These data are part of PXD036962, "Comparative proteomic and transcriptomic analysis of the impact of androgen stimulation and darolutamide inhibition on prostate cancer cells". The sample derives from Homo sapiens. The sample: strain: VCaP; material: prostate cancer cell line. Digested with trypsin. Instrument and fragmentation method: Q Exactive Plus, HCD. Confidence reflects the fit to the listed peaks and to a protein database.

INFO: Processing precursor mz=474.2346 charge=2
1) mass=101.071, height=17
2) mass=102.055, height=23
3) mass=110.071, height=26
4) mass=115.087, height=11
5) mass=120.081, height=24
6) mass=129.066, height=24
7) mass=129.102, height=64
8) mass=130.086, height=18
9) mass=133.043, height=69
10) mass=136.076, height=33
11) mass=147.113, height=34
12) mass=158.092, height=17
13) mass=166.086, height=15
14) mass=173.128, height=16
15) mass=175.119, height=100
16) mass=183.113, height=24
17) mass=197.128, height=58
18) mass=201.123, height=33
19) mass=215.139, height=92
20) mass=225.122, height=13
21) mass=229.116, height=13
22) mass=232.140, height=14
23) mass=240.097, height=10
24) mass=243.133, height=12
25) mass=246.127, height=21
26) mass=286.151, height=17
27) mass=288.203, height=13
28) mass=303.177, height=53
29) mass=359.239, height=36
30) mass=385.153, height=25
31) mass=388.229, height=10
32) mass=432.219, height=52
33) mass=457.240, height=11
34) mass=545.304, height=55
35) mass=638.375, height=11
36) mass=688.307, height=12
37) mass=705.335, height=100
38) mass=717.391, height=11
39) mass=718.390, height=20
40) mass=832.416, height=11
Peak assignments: y1 +R (175.119), y2 +Q (303.177), y3 +E (432.219), y4 +L (545.304), y5 +C[+57.0215] (705.335), b2 +EI (243.133), y1-17 (158.092), y2-17 (286.151), y5-17 (688.307), b2-18 (225.122), b3-18 (385.153), a1 (102.055), a2 (215.139), Q immonium (101.071), C(cam) immonium (133.043)
Candidate peptides:
  EIC[+57.0215]LEQR, 99%
Elemental formula: C38H66N12O14S
Theoretical neutral mass: 946.4542 Da
Explained intensity: 54%
Bonds covered: 5 of 6
Protein: Junction-mediating and -regulatory protein (JMY, Q8N9B5)
Residues: 496-502
Species: Homo sapiens
Observed mass: 946.455 Da
Order taken from the database: E1-I2